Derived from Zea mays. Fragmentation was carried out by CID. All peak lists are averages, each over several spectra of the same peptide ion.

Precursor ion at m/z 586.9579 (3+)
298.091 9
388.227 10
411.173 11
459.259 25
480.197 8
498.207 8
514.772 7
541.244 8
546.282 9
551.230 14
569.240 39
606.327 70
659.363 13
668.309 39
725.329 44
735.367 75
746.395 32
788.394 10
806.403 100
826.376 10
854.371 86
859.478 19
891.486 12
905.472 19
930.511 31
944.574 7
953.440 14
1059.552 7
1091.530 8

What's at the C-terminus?
Arginine, written R.

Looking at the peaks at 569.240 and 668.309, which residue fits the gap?
Peak-to-peak difference 99.069; matches valine (V), residue mass 99.068.

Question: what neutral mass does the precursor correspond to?
1757.852 Da, the result of (m/z minus 1.00728) times 3.

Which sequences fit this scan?
HC[Carbamidomethyl]LSAVGEVAEFANVR - 99%

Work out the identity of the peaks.
b2 298.09; y3 388.23; b3 411.17; y4 459.26; b4-18 480.20; b4 498.21; a5 541.24; b5-18 551.23; b5 569.24; y5 606.33; b6 668.31; b7 725.33; y6 735.37; y7-18 788.39; y7 806.40; a8 826.38; b8 854.37; y8 905.47; b9 953.44; y10 1091.53